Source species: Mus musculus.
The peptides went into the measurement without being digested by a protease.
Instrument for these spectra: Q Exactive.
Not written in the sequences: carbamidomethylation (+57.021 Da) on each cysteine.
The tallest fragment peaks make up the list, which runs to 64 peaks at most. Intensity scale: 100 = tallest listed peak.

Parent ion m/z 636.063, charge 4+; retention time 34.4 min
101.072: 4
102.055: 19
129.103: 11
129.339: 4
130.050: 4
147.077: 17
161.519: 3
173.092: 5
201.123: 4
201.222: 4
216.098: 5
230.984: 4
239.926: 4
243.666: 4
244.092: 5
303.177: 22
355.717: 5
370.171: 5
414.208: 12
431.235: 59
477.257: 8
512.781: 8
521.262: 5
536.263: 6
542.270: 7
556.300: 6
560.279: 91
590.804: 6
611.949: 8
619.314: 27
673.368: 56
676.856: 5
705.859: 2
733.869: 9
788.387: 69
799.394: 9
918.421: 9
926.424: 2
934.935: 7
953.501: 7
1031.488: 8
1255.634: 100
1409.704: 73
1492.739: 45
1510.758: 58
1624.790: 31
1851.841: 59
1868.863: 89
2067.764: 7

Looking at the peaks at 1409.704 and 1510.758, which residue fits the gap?
The step is 101.054; threonine (T) has residue mass 101.048 and matches it.

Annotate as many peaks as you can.
147.08 is y1, 303.18 is y2, 431.24 is y3, 560.28 is y4, 673.37 is y5, 788.39 is y6, 1031.49 is y8, 355.72 is b6++, 953.50 is b8, 477.26 is b8++, 512.78 is b9++, 556.30 is b10++, 1255.63 is b12, 676.86 is b13++, 1409.70 is b14, 1510.76 is b15, 1624.79 is b16, 542.27 is b16+++, 1868.86 is b18, 934.94 is b18++, 130.05 is y1-NH3, 414.21 is y3-NH3, 590.80 is b11-H2O++, 619.31 is b12-H2O++, 1492.74 is b15-H2O, 1851.84 is b18-NH3, 926.42 is b18-NH3++, 216.10 is SQ internal, 244.09 is QD internal, 370.17 is PGTN internal, 101.07 is immonium Q, 102.06 is immonium E

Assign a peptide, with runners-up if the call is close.
1) KPRSQLQDASSGPGTNEDLEQRQ (99%)